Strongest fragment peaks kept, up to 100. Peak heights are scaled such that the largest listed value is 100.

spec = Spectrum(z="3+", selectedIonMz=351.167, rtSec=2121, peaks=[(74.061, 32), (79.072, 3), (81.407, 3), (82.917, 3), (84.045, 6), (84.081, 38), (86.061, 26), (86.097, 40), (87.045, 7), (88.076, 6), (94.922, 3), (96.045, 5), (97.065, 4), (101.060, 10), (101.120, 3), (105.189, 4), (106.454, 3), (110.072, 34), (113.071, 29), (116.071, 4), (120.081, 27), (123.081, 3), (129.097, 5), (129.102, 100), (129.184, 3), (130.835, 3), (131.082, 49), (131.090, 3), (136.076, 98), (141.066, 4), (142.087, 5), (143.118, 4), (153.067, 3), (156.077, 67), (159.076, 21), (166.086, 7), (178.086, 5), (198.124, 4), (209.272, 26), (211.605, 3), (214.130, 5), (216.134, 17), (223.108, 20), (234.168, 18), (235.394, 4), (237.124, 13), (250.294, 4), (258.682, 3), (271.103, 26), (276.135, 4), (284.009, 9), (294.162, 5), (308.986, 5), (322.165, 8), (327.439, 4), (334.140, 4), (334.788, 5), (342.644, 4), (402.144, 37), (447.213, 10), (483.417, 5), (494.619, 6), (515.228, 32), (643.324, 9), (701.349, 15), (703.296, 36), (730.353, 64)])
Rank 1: GTYSKIMDH
Reliability: 99%
PTMs: none
Elemental formula: C45H70N12O15S
Calculated monoisotopic mass: 1050.4804 Da
Intensity explained: 55%
Backbone bonds with an ion: 7 of 8
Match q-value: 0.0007
Observed mass: 1050.479 Da
Order not shown by the fragments: G1-T2
Fragment assignments: y1 at 156.077; y2 at 271.103; y3 at 402.144; y4 at 515.228; y5 at 643.324; y5²⁺ at 322.165; y6 at 730.353; y7²⁺ at 447.213; b2 at 159.076; b2-H2O at 141.066; a2 at 131.082; internal-SK-H2O at 198.124; internal-SK at 216.134; immonium T at 74.061; immonium K-NH3 at 84.081; immonium L/I at 86.097; immonium H at 110.072; immonium Y at 136.076

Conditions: Origin (species): Homo sapiens. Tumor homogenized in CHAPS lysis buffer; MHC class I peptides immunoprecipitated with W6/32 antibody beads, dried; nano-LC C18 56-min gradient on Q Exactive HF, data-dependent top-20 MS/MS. Sample conditions: material: ovarian tumor tissue; clinical group: high-grade serous ovarian carcinoma; extract: MHC class I immunoprecipitated peptides (W6/32). Enzyme: none (no digestion step). Instrument of acquisition: Q Exactive HF.